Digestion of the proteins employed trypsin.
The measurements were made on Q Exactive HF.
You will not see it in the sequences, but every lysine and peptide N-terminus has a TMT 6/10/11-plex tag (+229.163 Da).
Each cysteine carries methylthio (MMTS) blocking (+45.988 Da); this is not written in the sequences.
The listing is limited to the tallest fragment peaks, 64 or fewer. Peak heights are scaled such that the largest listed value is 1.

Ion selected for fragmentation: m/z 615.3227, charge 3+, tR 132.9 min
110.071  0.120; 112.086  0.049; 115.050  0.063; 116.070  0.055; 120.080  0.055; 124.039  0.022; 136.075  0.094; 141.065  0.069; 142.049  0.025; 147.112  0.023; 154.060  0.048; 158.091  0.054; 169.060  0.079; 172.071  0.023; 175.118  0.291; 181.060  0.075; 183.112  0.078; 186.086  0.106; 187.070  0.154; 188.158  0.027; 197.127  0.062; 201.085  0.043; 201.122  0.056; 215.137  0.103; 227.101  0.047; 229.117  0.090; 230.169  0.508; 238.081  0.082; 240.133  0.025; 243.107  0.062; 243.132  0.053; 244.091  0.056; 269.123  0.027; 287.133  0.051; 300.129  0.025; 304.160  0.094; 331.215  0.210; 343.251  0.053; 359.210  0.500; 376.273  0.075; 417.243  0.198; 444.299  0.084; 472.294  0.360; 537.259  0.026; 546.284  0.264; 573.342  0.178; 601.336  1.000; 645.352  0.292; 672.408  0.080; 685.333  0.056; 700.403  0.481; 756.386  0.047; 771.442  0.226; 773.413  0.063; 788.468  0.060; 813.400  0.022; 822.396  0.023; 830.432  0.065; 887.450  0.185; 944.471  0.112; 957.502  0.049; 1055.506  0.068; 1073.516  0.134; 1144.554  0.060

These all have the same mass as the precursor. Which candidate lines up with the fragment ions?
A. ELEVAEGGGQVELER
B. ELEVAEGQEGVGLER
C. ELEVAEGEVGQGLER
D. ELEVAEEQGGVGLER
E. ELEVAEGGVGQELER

Best fit: A

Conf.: 0.99
Assignments:
112.086: Imm-R-NH3
115.050: int GG
158.091: y(1)-NH3
169.060: int EG-H2O
172.071: int GGG
175.118: y(1)
186.086: int GQ
187.070: int EG
201.085: int AE
201.122: int EV-CO
215.137: int LE-CO
229.117: int EV
230.169: intact tag
243.107: int GGQ
243.132: int LE
244.091: int EGG
287.133: y(2)-NH3
300.129: int GGGQ
304.160: y(2)
331.215: a(1)
359.210: b(1)
417.243: y(3)
444.299: a(2)
472.294: b(2)
537.259: y(10)++
546.284: y(4)
573.342: a(3)
601.336: b(3)
645.352: y(5)
672.408: a(4)
700.403: b(4)
756.386: y(6)-NH3
771.442: b(5)
773.413: y(6)
813.400: y(7)-NH3
830.432: y(7)
887.450: y(8)
944.471: y(9)
957.502: b(7)
1055.506: y(10)-H2O
1073.516: y(10)
1144.554: y(11)